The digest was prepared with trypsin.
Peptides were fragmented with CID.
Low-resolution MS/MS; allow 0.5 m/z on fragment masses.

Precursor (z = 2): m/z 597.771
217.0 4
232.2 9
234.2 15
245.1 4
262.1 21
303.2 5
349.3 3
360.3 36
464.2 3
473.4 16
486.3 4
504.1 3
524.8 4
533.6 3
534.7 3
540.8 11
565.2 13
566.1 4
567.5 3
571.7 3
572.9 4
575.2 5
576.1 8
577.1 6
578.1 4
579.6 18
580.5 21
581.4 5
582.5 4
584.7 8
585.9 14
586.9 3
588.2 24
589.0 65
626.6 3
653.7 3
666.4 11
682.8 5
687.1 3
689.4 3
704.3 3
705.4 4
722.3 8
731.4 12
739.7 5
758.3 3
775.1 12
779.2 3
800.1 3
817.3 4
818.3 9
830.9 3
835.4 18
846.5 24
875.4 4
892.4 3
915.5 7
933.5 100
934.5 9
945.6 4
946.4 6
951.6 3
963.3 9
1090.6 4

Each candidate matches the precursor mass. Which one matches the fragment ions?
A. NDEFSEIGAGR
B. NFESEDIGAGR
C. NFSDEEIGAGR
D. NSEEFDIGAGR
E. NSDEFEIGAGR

(C)
How many b and y ions match? 10 for A, 12 for B, 15 for C, 10 for D and 9 for E.

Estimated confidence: confident
Marked peaks: {"y9": 933.5, "prec-H2O^2": 589.0, "y4": 360.3, "y8": 846.5, "b2": 262.1, "b7": 835.4, "y5": 473.4, "a2": 234.2, "y7": 731.4, "y10^2": 540.8, "y9 iso1": 934.5, "b7-NH3": 818.3, "y2": 232.2, "b9": 963.3, "b6": 722.3, "y9-H2O": 915.5, "b9-NH3": 946.4, "y3": 303.2, "b5-H2O": 575.2, "b8-NH3": 875.4, "b6-NH3": 705.4, "b2-NH3": 245.1, "b7-H2O": 817.3, "b8": 892.4, "b3": 349.3, "b4": 464.2, "b6-H2O": 704.3}